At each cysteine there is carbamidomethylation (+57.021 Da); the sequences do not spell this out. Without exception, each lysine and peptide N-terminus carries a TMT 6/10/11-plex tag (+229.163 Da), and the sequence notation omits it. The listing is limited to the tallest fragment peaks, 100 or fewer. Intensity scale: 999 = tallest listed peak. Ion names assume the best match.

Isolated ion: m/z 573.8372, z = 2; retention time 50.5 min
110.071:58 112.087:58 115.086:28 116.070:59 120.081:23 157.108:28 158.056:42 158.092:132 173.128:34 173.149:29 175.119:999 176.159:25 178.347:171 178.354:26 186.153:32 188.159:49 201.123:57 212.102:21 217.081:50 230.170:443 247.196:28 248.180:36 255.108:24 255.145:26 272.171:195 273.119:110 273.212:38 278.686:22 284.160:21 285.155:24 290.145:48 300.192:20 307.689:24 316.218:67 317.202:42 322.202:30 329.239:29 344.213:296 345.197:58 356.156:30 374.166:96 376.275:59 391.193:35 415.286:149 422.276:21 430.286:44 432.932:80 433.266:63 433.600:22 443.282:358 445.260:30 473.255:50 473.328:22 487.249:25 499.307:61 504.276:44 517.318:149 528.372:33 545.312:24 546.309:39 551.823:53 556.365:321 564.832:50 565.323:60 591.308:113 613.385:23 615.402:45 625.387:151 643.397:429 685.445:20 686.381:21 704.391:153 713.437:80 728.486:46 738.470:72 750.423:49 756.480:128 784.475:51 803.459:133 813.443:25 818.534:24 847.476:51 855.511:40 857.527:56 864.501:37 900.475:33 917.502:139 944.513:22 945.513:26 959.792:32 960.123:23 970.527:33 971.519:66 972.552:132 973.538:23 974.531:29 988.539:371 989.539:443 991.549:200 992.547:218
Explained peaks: 175.119 (y(1)), 290.145 (y(2)), 391.193 (y(3)), 504.276 (y(4)), 591.308 (y(5)), 704.391 (y(6)), 803.459 (y(7)), 344.213 (b(1)), 443.282 (b(2)), 556.365 (b(3)), 643.397 (b(4)), 756.480 (b(5)), 857.527 (b(6)), 972.552 (b(7)), 157.108 (y(1)-H2O), 158.092 (y(1)-NH3), 273.119 (y(2)-NH3), 374.166 (y(3)-NH3), 487.249 (y(4)-NH3), 686.381 (y(6)-H2O), 625.387 (b(4)-H2O), 738.470 (b(5)-H2O), 316.218 (a(1)), 415.286 (a(2)), 528.372 (a(3)), 615.402 (a(4)), 728.486 (a(5)), 564.832 (p-H2O++), 565.323 (p-NH3++), 173.128 (int LS-CO), 201.123 (int LS), 217.081 (int TD), 300.192 (int VLS), 112.087 (imm(R-NH3)), 230.170 (whole tag)
Peptide call: NVLSLTDR, 99%
Chemical formula: C46[13C]4H88N13[15N]O16
Calculated mass: 1145.6607 Da
Error: -0.8 ppm
Bond coverage: 7 of 7
Protein match: Integrin beta-1 (Itgb1, P09055)
Observed mass: 1145.660 Da
Order not fixed by the main ion series: none

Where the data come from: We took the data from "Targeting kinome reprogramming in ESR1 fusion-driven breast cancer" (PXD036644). Species in the dataset: Homo sapiens and Mus musculus. Protein digestion was performed with trypsin. Setup: LTQ Orbitrap, HCD.